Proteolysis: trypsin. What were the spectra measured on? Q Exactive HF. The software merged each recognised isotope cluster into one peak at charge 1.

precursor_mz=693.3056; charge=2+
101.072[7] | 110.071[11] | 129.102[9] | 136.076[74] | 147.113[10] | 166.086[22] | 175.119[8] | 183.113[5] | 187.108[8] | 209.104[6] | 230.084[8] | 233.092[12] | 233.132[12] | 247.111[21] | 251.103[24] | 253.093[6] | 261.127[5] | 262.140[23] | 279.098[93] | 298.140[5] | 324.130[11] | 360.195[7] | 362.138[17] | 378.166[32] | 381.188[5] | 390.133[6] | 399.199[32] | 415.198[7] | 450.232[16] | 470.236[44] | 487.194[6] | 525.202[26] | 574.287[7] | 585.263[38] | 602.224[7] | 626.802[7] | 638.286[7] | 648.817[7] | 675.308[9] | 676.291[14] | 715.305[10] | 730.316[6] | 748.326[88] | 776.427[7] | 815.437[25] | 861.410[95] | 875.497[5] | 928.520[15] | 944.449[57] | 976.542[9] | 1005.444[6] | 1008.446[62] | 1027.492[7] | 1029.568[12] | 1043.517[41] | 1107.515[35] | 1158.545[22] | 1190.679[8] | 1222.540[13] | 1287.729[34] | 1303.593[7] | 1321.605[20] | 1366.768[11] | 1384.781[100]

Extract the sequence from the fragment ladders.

For precursor m/z 693.3056 and charge 2+: neutral mass 1384.597 Da.

The y series goes from the C-terminus, and its starting value is water plus a proton (19.018):
y1 147.113: +128.095 = K
y2 262.140: +115.027 = D
y3 399.199: +137.059 = H
y4 470.236: +71.037 = A
y5 585.263: +115.027 = D
y6 748.326: +163.063 = Y
y7 861.410: +113.084 = L/I
y8 1008.446: +147.036 = M(+15.99)
y9 1107.515: +99.069 = V
y10 1222.540: +115.025 = D
Last y ion to MH+: 163.06 = Y

b ladder, starting at 1.007 for a proton, read from the N-terminus:
b2 279.098: +278.091 = maybe D + Y, or F + M, or M + M(+15.99); order not shown
b3 378.166: +99.068 = V
b4 525.202: +147.036 = M(+15.99)
b5 638.286: +113.084 = L/I

The spectrum is assigned to YDVM(ox)LYDAHDK, calculated mass 1384.597 Da. The steps do not tell L from I, so the letters chosen there are not shown by the ladders.

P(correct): 99%
Peak labels: 147.113 = y1; 262.140 = y2; 399.199 = y3; 470.236 = y4; 585.263 = y5; 748.326 = y6; 861.410 = y7; 1008.446 = y8; 1107.515 = y9; 1222.540 = y10; 279.098 = b2; 378.166 = b3; 525.202 = b4; 638.286 = b5; 129.102 = y1-H2O; 381.188 = y3-H2O; 730.316 = y6-H2O; 944.449 = y8-CH4SO; 1043.517 = y9-CH4SO; 1158.545 = y10-CH4SO; 574.287 = b5-CH4SO; 251.103 = a2; 209.104 = internal-AH; 233.132 = internal-M(ox)L-CO; 247.111 = internal-VM(ox); 253.093 = internal-HD; 261.127 = internal-M(ox)L; 324.130 = internal-DAH; 360.195 = internal-VM(ox)L; 362.138 = internal-DVM(ox); 487.194 = internal-YDAH; 110.071 = imm H; 136.076 = imm Y